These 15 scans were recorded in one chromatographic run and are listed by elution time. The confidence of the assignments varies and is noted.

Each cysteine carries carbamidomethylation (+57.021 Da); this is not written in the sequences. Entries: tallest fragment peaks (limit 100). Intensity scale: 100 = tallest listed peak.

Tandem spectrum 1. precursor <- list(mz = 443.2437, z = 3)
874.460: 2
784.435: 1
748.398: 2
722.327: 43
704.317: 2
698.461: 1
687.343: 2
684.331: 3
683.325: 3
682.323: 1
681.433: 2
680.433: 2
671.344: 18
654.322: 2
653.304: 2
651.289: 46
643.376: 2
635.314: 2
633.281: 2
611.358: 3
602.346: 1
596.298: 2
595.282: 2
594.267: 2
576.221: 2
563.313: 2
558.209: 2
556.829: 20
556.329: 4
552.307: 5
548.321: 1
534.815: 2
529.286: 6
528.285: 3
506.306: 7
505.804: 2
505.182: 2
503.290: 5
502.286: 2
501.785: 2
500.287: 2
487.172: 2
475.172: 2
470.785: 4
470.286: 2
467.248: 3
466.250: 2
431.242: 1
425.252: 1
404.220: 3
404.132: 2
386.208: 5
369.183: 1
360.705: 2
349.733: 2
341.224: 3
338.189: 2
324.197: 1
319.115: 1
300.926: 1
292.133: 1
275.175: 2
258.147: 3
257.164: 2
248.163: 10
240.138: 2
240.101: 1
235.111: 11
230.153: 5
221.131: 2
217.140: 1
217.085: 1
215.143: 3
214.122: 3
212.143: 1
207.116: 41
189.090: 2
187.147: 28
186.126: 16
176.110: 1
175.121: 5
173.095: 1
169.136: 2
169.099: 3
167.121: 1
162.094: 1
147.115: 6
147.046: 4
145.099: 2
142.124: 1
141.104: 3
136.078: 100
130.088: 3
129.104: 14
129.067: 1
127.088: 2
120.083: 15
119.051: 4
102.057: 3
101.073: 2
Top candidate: no peptide assigned
Observed mass: 1326.709 Da

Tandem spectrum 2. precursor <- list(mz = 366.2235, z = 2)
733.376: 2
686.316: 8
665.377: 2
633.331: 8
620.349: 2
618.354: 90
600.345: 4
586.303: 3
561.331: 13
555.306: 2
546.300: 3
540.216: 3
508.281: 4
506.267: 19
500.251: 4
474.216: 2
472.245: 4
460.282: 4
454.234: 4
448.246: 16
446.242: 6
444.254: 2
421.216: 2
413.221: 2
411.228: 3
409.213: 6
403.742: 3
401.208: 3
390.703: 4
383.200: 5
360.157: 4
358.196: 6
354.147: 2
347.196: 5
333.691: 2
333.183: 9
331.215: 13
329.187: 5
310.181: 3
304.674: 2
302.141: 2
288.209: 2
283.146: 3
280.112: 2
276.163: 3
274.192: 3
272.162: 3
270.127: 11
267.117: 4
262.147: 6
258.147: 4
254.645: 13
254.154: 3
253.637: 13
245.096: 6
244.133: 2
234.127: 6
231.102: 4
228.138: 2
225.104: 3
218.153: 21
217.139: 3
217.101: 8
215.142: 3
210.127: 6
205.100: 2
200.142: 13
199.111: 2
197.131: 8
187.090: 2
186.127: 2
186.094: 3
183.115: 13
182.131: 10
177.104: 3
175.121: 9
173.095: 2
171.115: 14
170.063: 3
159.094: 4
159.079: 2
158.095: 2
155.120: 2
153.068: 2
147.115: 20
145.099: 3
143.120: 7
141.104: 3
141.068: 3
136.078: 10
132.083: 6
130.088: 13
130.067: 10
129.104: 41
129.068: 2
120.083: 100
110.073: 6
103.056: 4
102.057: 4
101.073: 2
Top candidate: IGLTEAK
Probability correct: 85%
Alternatives: other (prob. 15%)
Error: +13.6 ppm
Cleavages seen: 6 of 6
Observed mass: 730.432 Da
Order taken from the database: none
Annotation: 147.115: y1 | 218.153: y2 | 347.196: y3 | 448.246: y4 | 561.331: y5 | 618.354: y6 | 171.115: b2 | 129.104: y1-H2O | 130.088: y1-NH3 | 200.142: y2-H2O | 329.187: y3-H2O | 272.162: y5-H2O 2+ | 600.345: y6-H2O | 143.120: a2 | 302.141: TEA internal | 401.208: GLTE internal | 102.057: E immonium

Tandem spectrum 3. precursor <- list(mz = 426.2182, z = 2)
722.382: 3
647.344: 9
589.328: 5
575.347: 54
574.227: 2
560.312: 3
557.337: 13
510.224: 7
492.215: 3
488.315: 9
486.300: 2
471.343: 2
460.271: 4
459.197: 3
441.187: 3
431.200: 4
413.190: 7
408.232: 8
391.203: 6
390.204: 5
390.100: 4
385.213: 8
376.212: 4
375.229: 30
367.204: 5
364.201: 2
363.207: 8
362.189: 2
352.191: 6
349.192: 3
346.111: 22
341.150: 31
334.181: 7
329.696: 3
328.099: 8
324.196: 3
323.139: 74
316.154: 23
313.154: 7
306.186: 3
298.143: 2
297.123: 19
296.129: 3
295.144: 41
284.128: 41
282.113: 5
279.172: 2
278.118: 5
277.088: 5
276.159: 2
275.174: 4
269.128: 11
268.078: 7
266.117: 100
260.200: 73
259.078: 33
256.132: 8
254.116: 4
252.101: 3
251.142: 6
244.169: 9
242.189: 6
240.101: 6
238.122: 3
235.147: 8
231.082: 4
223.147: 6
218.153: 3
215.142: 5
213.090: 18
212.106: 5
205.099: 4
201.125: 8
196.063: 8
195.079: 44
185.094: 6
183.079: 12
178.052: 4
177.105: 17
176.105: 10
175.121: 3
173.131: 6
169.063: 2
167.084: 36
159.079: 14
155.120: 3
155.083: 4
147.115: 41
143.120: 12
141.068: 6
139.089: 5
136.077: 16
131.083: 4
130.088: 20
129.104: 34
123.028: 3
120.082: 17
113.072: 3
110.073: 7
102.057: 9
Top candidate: EM(ox)SLDLK
Probability correct: 98%
Error: +13.2 ppm
Cleavages seen: 6 of 6
Protein's organism: Carnobacterium maltaromaticum
Observed mass: 850.422 Da
Order taken from the database: none
Annotation: 147.115: y1 | 260.200: y2 | 375.229: y3 | 488.315: y4 | 575.347: y5 | 722.382: y6 | 277.088: b2 | 129.104: y1-H2O | 130.088: y1-NH3 | 242.189: y2-H2O | 557.337: y5-H2O | 279.172: y5-H2O 2+ | 213.090: b2-CH4SO | 259.078: b2-H2O | 346.111: b3-H2O | 459.197: b4-H2O | 574.227: b5-H2O | 102.057: a1 | 298.143: SLD-H2O internal | 316.154: SLD internal

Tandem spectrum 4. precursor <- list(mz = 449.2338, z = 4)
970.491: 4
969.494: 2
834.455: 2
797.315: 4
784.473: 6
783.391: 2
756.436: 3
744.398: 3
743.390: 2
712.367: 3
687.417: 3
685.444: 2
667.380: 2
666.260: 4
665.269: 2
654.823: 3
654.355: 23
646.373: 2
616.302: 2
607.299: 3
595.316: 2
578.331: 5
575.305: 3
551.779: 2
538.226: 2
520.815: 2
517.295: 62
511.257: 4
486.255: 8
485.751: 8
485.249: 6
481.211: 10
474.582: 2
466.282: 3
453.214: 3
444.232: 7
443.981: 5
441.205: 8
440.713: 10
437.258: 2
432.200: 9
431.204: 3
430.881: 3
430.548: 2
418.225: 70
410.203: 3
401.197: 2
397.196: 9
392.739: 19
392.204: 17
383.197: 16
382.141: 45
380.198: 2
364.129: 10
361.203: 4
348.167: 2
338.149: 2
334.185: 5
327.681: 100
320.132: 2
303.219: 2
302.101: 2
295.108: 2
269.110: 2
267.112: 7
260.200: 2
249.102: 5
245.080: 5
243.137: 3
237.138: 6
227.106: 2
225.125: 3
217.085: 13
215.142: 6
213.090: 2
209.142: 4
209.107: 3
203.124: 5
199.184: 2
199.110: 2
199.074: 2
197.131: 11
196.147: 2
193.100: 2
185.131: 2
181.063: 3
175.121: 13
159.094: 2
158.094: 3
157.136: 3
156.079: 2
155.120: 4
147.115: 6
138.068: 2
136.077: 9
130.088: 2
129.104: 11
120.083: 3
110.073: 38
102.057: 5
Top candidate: unassigned
Observed mass: 1792.906 Da

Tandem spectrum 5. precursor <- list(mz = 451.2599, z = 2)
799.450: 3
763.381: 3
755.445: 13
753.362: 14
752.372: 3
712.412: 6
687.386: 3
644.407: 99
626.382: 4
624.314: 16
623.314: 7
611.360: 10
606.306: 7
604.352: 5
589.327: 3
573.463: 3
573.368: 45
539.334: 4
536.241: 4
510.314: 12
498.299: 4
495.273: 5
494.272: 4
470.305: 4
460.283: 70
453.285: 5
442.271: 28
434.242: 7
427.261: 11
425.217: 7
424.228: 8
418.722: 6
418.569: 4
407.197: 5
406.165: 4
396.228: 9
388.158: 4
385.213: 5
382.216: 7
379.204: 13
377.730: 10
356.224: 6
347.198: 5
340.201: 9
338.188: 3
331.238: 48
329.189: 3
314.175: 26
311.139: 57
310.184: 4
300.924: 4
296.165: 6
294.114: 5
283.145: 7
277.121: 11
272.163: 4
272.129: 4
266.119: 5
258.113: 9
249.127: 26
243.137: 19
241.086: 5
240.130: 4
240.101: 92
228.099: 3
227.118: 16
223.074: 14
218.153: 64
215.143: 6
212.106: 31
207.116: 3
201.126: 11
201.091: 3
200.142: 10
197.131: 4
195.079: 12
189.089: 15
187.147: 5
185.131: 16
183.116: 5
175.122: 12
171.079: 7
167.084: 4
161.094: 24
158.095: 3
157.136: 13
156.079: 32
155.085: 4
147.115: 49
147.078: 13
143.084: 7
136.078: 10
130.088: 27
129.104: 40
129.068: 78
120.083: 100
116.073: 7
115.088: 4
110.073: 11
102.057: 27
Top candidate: EQALELAK
Probability correct: 95%
Error: +15.1 ppm
Cleavages seen: 6 of 7
Protein's organism: Carnobacterium maltaromaticum
Observed mass: 900.505 Da
Order taken from the database: E1-Q2
Annotation: 147.115: y1 | 218.153: y2 | 331.238: y3 | 460.283: y4 | 573.368: y5 | 644.407: y6 | 258.113: b2 | 129.104: y1-H2O | 130.088: y1-NH3 | 200.142: y2-H2O | 201.126: y2-NH3 | 442.271: y4-H2O | 755.445: y7-NH3 | 377.730: y7-H2O 2+ | 240.101: b2-H2O | 241.086: b2-NH3 | 311.139: b3-H2O | 424.228: b4-H2O | 102.057: a1 | 157.136: AL-CO internal | 185.131: AL internal | 215.143: LE-CO internal | 243.137: LE internal | 296.165: ALE-H2O internal | 314.175: ALE internal | 356.224: LEL internal | 427.261: ALEL internal

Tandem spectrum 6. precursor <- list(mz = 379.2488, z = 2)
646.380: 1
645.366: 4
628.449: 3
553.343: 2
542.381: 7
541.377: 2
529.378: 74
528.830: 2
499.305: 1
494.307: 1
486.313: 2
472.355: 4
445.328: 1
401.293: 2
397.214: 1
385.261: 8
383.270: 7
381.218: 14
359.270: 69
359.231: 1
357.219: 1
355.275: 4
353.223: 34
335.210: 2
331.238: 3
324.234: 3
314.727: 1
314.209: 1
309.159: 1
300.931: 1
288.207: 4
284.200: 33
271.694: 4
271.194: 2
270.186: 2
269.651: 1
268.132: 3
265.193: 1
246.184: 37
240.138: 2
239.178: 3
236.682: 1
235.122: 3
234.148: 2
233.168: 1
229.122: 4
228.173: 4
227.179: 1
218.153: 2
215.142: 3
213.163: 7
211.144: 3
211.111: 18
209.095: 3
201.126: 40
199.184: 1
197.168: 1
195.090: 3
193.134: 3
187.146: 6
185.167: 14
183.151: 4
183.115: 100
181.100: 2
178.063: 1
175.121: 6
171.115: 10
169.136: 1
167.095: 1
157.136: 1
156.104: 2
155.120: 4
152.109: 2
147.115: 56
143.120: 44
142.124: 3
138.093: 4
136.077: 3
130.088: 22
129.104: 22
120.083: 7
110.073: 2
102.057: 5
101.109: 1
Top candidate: EVGILVK
Probability correct: 95%
Error: +11.2 ppm
Cleavages seen: 6 of 6
Protein's organism: Carnobacterium maltaromaticum
Observed mass: 756.483 Da
Order taken from the database: none
Annotation: 147.115: y1 | 246.184: y2 | 359.270: y3 | 472.355: y4 | 236.682: y4 2+ | 529.378: y5 | 265.193: y5 2+ | 628.449: y6 | 314.727: y6 2+ | 229.122: b2 | 129.104: y1-H2O | 130.088: y1-NH3 | 228.173: y2-H2O | 211.111: b2-H2O | 268.132: b3-H2O | 381.218: b4-H2O | 494.307: b5-H2O | 102.057: a1 | 201.126: a2 | 143.120: GI-CO internal | 171.115: GI internal | 185.167: LV-CO internal | 199.184: IL-CO internal | 213.163: LV internal | 227.179: IL internal | 270.186: VGI internal | 284.200: GIL internal | 383.270: VGIL internal | 101.109: K immonium

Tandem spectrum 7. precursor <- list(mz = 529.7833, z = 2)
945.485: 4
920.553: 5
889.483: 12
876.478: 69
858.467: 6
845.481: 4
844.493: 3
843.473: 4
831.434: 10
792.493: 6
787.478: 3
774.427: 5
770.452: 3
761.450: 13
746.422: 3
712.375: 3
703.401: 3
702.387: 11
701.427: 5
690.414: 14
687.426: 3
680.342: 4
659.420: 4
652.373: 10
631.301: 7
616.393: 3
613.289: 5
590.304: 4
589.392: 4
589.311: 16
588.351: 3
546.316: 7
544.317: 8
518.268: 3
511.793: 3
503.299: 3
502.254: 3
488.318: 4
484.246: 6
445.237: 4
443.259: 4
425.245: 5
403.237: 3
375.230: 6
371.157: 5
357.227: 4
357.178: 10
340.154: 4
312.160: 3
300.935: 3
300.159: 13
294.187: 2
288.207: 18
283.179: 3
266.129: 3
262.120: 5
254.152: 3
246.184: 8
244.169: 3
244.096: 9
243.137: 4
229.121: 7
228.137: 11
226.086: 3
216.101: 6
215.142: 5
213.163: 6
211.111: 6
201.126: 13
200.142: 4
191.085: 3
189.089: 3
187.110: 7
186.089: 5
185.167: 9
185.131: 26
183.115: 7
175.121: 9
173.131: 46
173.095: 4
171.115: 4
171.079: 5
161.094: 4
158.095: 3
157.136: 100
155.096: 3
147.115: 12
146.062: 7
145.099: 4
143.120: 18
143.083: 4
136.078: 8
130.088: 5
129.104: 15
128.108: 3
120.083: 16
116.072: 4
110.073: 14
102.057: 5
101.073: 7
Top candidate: LNEIADDLR
Probability correct: 75%
Alternatives: other (prob. 25%)
Observed mass: 1057.552 Da
Annotation: 175.121: y1 | 288.207: y2 | 403.237: y3 | 518.268: y4 | 702.387: y6 | 831.434: y7 | 945.485: y8 | 228.137: b2 | 357.178: b3 | 158.095: y1-NH3 | 211.111: b2-NH3 | 340.154: b3-NH3 | 200.142: a2 | 102.057: E immonium

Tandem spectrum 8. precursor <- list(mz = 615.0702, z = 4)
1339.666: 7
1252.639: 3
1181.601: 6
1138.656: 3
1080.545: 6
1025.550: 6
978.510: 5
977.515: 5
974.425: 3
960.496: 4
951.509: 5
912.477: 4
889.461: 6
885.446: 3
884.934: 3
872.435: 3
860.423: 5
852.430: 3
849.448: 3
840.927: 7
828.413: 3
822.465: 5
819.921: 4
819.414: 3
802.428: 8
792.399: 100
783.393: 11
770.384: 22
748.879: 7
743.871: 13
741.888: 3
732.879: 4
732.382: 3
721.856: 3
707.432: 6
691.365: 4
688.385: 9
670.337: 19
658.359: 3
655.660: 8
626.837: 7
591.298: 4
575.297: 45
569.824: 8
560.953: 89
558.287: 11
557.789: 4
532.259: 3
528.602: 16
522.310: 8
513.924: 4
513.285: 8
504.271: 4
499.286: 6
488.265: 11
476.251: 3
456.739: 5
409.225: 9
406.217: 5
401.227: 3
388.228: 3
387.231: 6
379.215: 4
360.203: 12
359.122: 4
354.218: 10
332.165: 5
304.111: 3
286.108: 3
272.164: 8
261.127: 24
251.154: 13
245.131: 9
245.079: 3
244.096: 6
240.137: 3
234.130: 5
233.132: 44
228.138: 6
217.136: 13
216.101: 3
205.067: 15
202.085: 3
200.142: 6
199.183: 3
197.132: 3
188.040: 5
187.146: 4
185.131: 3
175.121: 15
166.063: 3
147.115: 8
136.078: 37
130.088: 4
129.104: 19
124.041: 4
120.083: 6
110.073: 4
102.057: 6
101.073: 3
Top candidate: unidentified
Observed mass: 2456.252 Da

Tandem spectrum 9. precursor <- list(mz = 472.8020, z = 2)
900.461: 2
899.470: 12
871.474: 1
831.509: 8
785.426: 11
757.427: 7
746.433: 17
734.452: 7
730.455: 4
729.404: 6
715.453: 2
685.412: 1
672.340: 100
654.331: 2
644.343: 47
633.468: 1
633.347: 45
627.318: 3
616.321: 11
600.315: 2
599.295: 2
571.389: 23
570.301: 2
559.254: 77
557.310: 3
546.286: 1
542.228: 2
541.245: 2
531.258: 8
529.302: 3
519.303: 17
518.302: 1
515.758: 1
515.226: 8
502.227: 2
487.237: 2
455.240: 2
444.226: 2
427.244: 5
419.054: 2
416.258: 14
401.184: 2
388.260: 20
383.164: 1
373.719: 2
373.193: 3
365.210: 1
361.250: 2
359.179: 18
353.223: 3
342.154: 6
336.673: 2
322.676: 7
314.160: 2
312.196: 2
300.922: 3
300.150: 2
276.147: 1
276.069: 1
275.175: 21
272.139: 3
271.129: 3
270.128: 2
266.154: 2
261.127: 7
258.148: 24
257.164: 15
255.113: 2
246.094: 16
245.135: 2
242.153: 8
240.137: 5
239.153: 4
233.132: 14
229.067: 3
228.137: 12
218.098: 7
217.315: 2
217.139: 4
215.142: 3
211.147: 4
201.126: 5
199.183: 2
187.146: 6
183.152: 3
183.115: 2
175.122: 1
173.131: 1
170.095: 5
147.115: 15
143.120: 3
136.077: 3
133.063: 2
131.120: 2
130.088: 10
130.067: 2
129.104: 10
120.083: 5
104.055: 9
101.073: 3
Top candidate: IPYPITLK
Probability correct: 70%
Alternatives: other (prob. 30%)
Observed mass: 943.589 Da
Annotation: 147.115: y1 | 361.250: y3 | 571.389: y5 | 734.452: y6 | 831.509: y7 | 416.258: y7 2+ | 211.147: b2 | 129.104: y1-H2O | 130.088: y1-NH3 | 183.152: a2 | 136.077: Y immonium
Further peaks fit a co-eluting peptide: DRETGLLNMIQK, charge 3, m/z 473.26; its peaks: 272.139: b2 | 275.175: y2 | 388.260: y3 | 401.184: b3 | 519.303: y4 | 559.254: b5 | 633.347: y5 | 672.340: b6 | 746.433: y6 | 785.426: b7 | 899.470: b8

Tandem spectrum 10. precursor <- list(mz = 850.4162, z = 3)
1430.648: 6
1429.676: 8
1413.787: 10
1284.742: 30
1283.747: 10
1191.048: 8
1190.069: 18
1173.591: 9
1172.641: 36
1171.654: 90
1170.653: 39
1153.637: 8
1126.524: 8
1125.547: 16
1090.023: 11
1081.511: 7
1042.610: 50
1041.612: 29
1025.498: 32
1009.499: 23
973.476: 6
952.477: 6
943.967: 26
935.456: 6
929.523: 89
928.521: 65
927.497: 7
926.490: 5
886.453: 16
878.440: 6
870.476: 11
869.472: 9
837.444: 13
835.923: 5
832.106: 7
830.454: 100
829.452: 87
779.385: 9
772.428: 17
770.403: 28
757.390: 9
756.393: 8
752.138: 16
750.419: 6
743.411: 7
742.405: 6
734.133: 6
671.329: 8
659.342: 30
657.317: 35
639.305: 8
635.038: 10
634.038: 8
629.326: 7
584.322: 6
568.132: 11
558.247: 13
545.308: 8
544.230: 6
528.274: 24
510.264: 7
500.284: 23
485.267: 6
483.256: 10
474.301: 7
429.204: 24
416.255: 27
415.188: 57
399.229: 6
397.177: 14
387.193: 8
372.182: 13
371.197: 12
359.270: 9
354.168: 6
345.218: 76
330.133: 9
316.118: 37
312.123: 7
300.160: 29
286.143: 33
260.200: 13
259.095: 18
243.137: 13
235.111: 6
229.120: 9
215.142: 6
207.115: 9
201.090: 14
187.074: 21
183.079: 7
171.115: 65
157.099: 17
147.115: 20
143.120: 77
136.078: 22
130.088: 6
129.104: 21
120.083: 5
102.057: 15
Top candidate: unidentified
Observed mass: 2548.227 Da

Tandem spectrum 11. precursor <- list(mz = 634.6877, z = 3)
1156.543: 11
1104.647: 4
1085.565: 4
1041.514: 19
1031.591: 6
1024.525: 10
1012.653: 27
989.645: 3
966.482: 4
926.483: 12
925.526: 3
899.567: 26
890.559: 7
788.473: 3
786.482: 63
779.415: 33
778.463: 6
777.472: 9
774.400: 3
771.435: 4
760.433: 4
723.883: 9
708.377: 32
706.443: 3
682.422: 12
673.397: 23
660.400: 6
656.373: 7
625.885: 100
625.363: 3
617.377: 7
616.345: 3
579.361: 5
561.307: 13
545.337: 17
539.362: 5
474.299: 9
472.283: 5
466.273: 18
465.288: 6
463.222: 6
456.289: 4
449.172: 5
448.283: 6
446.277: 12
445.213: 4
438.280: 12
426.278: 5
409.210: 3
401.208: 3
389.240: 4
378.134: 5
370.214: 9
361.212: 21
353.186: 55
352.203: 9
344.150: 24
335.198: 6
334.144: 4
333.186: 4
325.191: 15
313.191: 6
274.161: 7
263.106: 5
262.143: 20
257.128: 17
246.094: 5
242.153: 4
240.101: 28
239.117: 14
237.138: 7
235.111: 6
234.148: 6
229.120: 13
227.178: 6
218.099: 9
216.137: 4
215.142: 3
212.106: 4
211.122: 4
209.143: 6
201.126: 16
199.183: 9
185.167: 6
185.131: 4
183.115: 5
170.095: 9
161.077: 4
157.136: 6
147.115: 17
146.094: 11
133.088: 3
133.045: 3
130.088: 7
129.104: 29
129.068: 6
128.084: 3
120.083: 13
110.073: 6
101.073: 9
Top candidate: not identified
Observed mass: 1901.041 Da

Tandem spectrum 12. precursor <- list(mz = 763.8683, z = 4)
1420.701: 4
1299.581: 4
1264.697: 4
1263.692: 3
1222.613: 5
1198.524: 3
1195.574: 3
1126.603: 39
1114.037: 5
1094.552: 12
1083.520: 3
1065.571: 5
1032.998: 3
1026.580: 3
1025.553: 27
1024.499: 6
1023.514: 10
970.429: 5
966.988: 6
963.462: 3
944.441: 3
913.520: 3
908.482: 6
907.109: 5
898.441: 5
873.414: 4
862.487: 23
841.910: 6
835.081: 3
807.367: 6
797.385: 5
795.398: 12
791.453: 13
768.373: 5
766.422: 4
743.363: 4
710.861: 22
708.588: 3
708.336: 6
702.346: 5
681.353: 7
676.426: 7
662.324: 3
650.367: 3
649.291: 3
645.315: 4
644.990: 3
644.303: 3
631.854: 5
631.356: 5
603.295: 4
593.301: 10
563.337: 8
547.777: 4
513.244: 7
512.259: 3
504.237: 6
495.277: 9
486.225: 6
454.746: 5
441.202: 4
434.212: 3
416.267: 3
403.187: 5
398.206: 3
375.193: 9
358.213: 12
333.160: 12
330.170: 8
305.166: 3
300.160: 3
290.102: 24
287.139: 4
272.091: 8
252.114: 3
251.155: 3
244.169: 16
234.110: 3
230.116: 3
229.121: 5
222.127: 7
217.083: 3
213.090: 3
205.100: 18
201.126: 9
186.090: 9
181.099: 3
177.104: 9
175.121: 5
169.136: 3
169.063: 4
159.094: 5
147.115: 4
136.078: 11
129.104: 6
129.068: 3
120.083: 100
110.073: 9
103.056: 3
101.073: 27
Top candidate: unidentified
Observed mass: 3051.444 Da

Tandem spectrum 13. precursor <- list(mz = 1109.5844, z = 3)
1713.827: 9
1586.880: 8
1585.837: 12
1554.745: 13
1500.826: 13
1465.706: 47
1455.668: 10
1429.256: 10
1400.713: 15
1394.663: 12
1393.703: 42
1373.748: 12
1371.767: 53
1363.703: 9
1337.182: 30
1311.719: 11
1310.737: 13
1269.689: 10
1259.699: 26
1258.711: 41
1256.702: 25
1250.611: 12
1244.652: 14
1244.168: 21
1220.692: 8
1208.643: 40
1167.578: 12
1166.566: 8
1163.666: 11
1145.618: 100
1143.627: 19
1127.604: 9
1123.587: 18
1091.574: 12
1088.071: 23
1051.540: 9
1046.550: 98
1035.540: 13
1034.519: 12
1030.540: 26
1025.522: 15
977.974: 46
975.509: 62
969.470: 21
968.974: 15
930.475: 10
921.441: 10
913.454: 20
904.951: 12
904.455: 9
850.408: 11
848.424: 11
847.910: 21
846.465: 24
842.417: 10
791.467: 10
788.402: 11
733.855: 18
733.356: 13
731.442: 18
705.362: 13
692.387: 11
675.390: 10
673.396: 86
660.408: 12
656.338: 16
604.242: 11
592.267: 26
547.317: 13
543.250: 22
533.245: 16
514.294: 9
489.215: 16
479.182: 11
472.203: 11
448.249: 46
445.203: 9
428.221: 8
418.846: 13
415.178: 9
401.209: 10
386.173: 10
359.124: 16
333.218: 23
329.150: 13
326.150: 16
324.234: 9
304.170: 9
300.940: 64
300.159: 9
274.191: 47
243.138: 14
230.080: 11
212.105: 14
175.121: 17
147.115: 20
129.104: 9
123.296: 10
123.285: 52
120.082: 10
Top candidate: not identified
Observed mass: 3325.731 Da

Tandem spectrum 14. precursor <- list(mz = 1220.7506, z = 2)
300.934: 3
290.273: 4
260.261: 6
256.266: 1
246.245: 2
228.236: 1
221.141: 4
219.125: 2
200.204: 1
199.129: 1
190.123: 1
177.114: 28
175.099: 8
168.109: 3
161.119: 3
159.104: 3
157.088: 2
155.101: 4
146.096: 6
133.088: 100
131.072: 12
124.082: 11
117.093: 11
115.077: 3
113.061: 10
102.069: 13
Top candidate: no confident match
Observed mass: 2439.487 Da

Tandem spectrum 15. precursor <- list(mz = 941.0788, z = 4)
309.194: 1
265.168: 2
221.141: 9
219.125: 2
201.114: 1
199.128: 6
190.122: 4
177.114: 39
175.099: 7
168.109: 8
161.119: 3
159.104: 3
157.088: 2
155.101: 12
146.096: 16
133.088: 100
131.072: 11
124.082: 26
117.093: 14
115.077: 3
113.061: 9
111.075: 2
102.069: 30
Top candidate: unassigned
Observed mass: 3760.286 Da

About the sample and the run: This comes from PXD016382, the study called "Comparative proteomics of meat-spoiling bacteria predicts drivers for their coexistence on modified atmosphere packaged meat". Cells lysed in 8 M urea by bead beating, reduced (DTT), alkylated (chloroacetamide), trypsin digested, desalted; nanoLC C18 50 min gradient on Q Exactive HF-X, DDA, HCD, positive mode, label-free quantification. The sample: material: bacterial cells; medium: meat simulation medium; time: exponential growth phase. The protease used was trypsin. Run on Q Exactive HF-X, fragmented with HCD.